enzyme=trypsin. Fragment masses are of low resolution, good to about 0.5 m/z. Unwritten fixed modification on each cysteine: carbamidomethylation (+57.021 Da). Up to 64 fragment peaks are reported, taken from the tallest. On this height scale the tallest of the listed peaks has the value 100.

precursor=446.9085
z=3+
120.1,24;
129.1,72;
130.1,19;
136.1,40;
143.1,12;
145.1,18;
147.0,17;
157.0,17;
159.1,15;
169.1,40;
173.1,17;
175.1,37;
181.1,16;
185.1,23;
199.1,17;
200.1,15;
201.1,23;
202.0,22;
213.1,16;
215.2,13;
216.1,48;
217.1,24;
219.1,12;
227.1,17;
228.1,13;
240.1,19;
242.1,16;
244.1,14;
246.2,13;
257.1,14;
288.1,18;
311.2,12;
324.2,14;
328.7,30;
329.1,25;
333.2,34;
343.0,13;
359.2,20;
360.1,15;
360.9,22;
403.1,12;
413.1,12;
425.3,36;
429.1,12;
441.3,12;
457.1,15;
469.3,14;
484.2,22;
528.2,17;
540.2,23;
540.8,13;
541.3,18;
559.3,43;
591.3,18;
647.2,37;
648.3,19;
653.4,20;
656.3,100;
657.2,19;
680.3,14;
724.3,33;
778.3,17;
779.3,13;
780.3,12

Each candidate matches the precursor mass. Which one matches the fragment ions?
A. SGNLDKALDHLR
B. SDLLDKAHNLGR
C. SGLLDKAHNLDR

SGNLDKALDHLR, choice A.

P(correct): 99%
Fragment matches:
- 145.1: b2
- 175.1: y1
- 242.1: b3-NH3 or y6 3+
- 288.1: y2
- 425.3: y3
- 484.2: y8 2+
- 540.2: y4
- 540.8: y9 2+
- 653.4: y5
- 724.3: y6